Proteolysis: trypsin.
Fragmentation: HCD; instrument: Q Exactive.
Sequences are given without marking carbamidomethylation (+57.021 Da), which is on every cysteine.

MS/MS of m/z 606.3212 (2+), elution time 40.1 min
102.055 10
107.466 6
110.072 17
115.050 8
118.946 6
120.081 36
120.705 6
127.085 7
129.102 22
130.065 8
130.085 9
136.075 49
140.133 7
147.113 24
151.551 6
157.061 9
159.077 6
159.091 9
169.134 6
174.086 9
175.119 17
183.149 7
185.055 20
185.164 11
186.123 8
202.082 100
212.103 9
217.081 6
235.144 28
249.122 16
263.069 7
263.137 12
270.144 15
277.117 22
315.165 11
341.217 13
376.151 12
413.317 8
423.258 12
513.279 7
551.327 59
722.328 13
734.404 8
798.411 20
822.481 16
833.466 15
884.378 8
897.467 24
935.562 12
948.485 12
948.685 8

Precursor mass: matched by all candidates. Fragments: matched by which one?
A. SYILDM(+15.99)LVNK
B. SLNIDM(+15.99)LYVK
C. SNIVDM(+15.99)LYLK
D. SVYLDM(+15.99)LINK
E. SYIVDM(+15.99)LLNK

C, that is, SNIVDM(+15.99)LYLK. Matched b and y fragment ions: 1 for A, 3 for B, 6 for C, 2 for D and 1 for E.

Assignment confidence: 0.99
Peak labels: y1-H2O 129.102, y1-NH3 130.085, imm. Y 136.075, y1 147.113, a2 174.086, b2-NH3 185.055, b2 202.082, b3 315.165, internal-DM(+15.99)L 376.151, y3 423.258, y6-CH4SO 734.404, y6 798.411, y7 897.467